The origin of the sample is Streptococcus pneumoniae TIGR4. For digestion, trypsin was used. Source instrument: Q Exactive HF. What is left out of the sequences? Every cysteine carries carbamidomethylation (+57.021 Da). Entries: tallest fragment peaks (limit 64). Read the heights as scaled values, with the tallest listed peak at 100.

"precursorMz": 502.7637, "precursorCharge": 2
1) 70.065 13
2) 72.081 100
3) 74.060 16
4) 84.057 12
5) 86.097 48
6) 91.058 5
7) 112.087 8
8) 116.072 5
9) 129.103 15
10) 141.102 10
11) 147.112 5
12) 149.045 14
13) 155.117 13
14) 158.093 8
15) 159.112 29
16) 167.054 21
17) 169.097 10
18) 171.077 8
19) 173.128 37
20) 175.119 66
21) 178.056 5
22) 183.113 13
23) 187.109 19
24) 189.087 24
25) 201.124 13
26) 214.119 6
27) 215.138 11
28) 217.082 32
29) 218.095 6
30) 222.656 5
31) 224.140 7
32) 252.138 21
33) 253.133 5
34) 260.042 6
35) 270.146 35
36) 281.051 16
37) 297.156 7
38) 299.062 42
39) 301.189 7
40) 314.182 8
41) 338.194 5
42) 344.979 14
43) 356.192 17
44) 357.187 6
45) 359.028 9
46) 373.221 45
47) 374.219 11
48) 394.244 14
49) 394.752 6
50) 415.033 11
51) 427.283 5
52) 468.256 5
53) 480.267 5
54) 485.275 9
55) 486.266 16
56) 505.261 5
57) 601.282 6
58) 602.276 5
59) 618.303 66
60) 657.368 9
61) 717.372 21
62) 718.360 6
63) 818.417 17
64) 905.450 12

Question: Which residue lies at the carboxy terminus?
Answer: Residue: arginine (R).

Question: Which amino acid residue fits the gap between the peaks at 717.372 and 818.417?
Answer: The observed gap, 101.045, agrees with the residue mass of threonine (T), 101.048.

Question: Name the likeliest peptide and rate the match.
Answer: VSTVNMPTR (99%)

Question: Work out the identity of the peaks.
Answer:
70.065	Imm-P
72.081	Imm-V
74.060	Imm-T
112.087	Imm-R-NH3
158.093	y1-NH3
159.112	a2
169.097	b2-H2O
171.077	internal-ST-H2O
173.128	internal-TV-CO
175.119	y1
183.113	internal-TV-H2O
187.109	b2
189.087	internal-ST
201.124	internal-TV
214.119	internal-VN
270.146	b3-H2O
356.192	y3-NH3
373.221	y3
601.282	y5-NH3
618.303	y5
717.372	y6
818.417	y7
905.450	y8